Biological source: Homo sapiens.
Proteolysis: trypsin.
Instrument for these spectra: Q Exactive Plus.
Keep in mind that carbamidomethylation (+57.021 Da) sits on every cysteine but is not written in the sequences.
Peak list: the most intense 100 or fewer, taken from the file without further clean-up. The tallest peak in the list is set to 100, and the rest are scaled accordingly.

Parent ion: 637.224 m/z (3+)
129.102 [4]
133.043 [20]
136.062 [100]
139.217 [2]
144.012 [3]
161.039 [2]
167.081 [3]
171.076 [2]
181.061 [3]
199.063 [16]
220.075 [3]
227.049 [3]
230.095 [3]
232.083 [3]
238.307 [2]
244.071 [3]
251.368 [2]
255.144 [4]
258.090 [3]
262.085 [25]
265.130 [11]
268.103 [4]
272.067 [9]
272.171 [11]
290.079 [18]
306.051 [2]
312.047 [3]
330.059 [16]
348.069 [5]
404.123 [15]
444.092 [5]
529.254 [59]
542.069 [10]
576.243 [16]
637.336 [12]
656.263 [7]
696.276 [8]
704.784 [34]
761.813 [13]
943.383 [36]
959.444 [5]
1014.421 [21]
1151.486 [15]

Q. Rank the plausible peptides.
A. CENPCHAGS[+79.9663]CQPCPR - 0.99

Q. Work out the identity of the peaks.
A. 272.171 y2 | 529.254 y4 | 265.130 y4(2+) | 290.079 b2 | 404.123 b3 | 255.144 y2-NH3 | 943.383 y8-H3PO4 | 1014.421 y9-H3PO4 | 1151.486 y10-H3PO4 | 576.243 y10-H3PO4(2+) | 656.263 y11-H3PO4(2+) | 704.784 y12-H3PO4(2+) | 761.813 y13-H3PO4(2+) | 272.067 b2-H2O | 133.043 a1 | 262.085 a2 | 230.095 internal PC-CO | 258.090 internal PC

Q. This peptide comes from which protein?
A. NF-X1-type zinc finger protein NFXL1 (NFXL1, Q6ZNB6), residues 323 to 337.

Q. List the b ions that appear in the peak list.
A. b2 and b3.